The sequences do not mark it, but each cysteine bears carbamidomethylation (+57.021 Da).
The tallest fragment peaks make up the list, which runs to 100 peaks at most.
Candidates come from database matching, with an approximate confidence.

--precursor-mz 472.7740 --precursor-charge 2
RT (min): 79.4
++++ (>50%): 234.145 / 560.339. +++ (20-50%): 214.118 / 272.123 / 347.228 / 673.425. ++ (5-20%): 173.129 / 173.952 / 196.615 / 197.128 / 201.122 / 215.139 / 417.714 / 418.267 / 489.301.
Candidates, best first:
  AAEIAAALSK - 99%
PTMs: none
Share of listed intensity explained: 83%
Bond coverage: 6 of 9
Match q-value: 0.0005
Order not fixed by the main ion series: A1-E3, S9-K10
Ion assignments:
int. LS-CO 173.13
int. LS 201.12
int. AAA 214.12
y2+ 234.15
b3+ 272.12
y3+ 347.23
y4+ 418.27
y5+ 489.30
y6+ 560.34
y7+ 673.43

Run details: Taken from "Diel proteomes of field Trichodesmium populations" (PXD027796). Proteolytic enzyme: trypsin. Which instrument? Q Exactive HF.